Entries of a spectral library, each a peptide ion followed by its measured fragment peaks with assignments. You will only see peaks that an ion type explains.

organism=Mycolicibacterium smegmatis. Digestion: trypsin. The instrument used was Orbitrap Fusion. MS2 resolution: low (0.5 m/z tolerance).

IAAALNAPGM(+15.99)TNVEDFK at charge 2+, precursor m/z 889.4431
(129.12, 38) [y(1)-H2O],
(185.18, 100) [b(2)],
(228.31, 36) [a(3)],
(256.15, 82) [b(3)],
(299.25, 36) [a(4)],
(538.30, 36) [y(4)],
(554.27, 31) [b(6)],
(577.26, 27) [y(10)++],
(625.25, 35) [b(7)],
(1039.56, 30) [y(9)-NH3],
(1153.66, 75) [y(10)],
(1224.59, 40) [y(11)],
(1338.68, 38) [y(12)]
Reliability: 0.99

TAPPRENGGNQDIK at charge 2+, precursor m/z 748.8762
(129.13, 27) [y(1)-H2O],
(145.12, 22) [a(2)],
(147.15, 37) [y(1)],
(173.07, 12) [b(2)],
(260.19, 46) [y(2)],
(270.04, 4) [b(3)],
(375.18, 5) [y(3)],
(523.47, 5) [b(5)],
(663.10, 100) [y(12)++],
(974.51, 3) [y(9)],
(994.53, 5) [b(10)],
(1122.68, 5) [b(11)],
(1220.62, 6) [b(12)-NH3],
(1227.73, 7) [y(11)],
(1237.65, 48) [b(12)],
(1238.63, 19) [b(12) isotope],
(1307.66, 3) [y(12)-NH3],
(1324.74, 7) [y(12)]
Reliability: 0.99

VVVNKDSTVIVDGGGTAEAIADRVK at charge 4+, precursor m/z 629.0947
(129.01, 41) [y(1)-H2O],
(147.18, 22) [y(1)],
(171.15, 58) [a(2)],
(199.17, 44) [b(2)],
(246.15, 22) [y(2)],
(298.24, 23) [b(3)],
(517.24, 29) [y(4)],
(528.42, 21) [b(10)++],
(588.35, 52) [y(5)],
(594.52, 27) [y(12)++],
(622.74, 49) [y(13)++],
(680.54, 100) [y(14)++],
(701.53, 25) [y(6)],
(730.21, 96) [y(15)++],
(754.46, 25) [y(7)-H2O],
(772.50, 62) [y(7)],
(786.59, 36) [y(16)++],
(843.42, 26) [b(8)],
(877.66, 29) [y(18)-H2O++],
(901.44, 50) [y(8)],
(924.54, 21) [b(9)-H2O],
(942.52, 33) [b(9)]
Reliability: 0.99

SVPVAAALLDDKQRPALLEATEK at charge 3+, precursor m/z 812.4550
(129.07, 11) [y(1)-H2O],
(147.17, 6) [y(1)],
(159.10, 35) [a(2)],
(169.14, 53) [b(2)-H2O],
(187.12, 8) [b(2)],
(284.17, 9) [b(3)],
(377.21, 8) [y(3)],
(448.27, 9) [y(4)],
(683.53, 7) [y(12)-H2O++],
(685.27, 11) [y(19)+++],
(692.61, 17) [y(12)++],
(750.77, 67) [y(21)+++],
(803.31, 7) [y(7)],
(807.60, 14) [y(14)++],
(920.73, 34) [y(16)++],
(956.25, 32) [y(17)++],
(991.87, 35) [y(18)++],
(1027.40, 100) [y(19)++],
(1076.89, 18) [y(20)++],
(1125.45, 38) [y(21)++]
Reliability: 0.99

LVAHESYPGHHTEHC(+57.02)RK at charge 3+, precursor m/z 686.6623
(129.14, 65) [y(1)-H2O],
(147.02, 40) [y(1)],
(185.27, 79) [a(2)],
(213.08, 22) [b(2)],
(463.08, 36) [y(3)],
(600.40, 92) [y(4)],
(630.04, 100) [y(10)++],
(819.52, 24) [y(13)++],
(830.61, 39) [y(6)],
(888.35, 45) [y(14)++],
(967.55, 44) [y(7)],
(968.39, 23) [y(7) isotope]
Reliability: 0.99

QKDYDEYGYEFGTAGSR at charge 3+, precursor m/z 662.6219
(129.08, 44) [b(2)++],
(136.09, 100) [imm Y],
(157.11, 8) [y(1)-H2O],
(175.12, 21) [y(1)],
(240.11, 10) [b(2)-NH3],
(548.26, 52) [y(6)],
(549.26, 12) [y(6) isotope],
(695.37, 66) [y(7)],
(696.33, 18) [y(7) isotope],
(806.37, 11) [y(8)-H2O],
(824.39, 28) [y(8)],
(999.40, 7) [b(8)],
(1044.42, 7) [y(10)]
Reliability: 0.99